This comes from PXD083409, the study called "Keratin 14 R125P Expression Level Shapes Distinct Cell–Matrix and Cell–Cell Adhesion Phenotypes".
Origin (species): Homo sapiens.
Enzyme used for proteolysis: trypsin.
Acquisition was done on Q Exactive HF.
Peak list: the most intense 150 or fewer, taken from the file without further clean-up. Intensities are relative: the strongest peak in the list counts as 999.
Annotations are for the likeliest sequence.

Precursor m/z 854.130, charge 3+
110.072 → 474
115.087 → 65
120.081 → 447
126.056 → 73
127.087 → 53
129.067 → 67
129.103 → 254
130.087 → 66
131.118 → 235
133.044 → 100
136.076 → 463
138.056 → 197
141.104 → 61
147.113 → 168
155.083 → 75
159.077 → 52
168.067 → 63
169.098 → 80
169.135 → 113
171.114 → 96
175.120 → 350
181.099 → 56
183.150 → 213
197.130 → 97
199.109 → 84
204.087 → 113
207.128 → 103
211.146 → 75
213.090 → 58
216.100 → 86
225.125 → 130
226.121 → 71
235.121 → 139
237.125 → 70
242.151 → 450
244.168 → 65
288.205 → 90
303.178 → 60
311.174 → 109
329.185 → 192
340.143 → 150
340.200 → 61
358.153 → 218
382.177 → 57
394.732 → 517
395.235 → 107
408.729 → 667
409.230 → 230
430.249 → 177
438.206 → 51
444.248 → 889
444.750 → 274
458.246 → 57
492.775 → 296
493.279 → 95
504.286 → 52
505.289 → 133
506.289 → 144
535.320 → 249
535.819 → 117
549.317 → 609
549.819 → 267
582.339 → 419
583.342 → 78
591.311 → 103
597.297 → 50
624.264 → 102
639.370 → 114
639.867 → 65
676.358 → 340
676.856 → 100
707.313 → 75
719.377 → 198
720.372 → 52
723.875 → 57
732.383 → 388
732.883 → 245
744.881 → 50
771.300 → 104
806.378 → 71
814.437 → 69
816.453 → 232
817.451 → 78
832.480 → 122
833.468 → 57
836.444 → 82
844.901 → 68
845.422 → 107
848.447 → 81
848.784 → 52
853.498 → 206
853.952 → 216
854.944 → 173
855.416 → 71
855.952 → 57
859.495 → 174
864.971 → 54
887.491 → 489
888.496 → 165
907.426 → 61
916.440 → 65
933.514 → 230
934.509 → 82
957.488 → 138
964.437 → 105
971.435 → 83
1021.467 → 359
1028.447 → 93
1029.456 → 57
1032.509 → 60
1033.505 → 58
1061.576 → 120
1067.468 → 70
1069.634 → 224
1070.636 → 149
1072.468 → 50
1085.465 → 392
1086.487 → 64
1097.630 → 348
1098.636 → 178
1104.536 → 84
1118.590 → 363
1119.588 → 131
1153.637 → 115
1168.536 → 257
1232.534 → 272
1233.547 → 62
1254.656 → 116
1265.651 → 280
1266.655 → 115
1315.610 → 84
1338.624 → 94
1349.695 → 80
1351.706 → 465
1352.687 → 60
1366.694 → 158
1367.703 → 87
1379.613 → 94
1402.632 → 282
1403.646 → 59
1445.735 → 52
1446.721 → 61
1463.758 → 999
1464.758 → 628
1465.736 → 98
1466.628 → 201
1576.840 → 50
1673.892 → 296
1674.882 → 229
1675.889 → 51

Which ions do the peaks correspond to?
175.12 -> y1, 591.31 -> y5, 719.38 -> y6, 933.51 -> y8, 1061.58 -> y9, 1118.59 -> y10, 1265.65 -> y11, 1366.69 -> y12, 1463.76 -> y13, 732.38 -> y13 2+, 1576.84 -> y14, 1673.89 -> y15, 582.34 -> b5, 340.20 -> b6 2+, 816.45 -> b7, 408.73 -> b7 2+, 887.49 -> b8, 444.25 -> b8 2+, 492.78 -> b9 2+, 1097.63 -> b10, 549.32 -> b10 2+, 814.44 -> b15 2+, 864.97 -> b16 2+, 237.13 -> y4-NH3 2+, 458.25 -> y8-H2O 2+, 1445.74 -> y13-H2O, 1446.72 -> y13-NH3, 723.88 -> y13-NH3 2+, 639.37 -> b12-H2O 2+, 859.50 -> a8, 1069.63 -> a10, 848.45 -> p-NH3 3+, 141.10 -> int(AP-CO), 169.10 -> int(AP), 169.14 -> int(VP-CO), 171.11 -> int(PT-CO), 181.10 -> int(PT-H2O), 183.15 -> int(PI-CO), 197.13 -> int(VP), 199.11 -> int(PT), 211.15 -> int(PI), 226.12 -> int(QP), 235.12 -> int(PH), 242.15 -> int(IQ), 110.07 -> Imm-H, 120.08 -> Imm-F, 409.23 -> b7 2+ 13C, 444.75 -> b8 2+ 13C, 493.28 -> b9 2+ 13C, 549.82 -> b10 2+ 13C, 583.34 -> b5 13C, 639.87 -> b12-H2O 2+ 13C, 732.88 -> y13 2+ 13C, 817.45 -> b7 13C, 848.78 -> p-NH3 3+ 13C, 888.50 -> b8 13C, 934.51 -> y8 13C, 1070.64 -> a10 13C, 1098.64 -> b10 13C, 1119.59 -> y10 13C, 1266.66 -> y11 13C, 1367.70 -> y12 13C, 1464.76 -> y13 13C, 1674.88 -> y15 13C, 1675.89 -> y15 13C2

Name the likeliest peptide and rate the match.
RVPTQPHAPIPTFGQTIQTTVDR
Match probability: 99%
Close rivals: n/a

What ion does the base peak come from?
m/z 1463.758 is assigned as y13, that is, the last 13 residues (PTFGQTIQTTVDR), charge 1+.

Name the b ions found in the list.
b5, b6, b7, b8, b9, b10, b15 and b16.

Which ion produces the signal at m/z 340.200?
What appears at m/z 340.200 is b6 2+, namely the first 6 residues (RVPTQP), charge 2+.

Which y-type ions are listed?
y1, y5, y6, y8, y9, y10, y11, y12, y13, y14 and y15.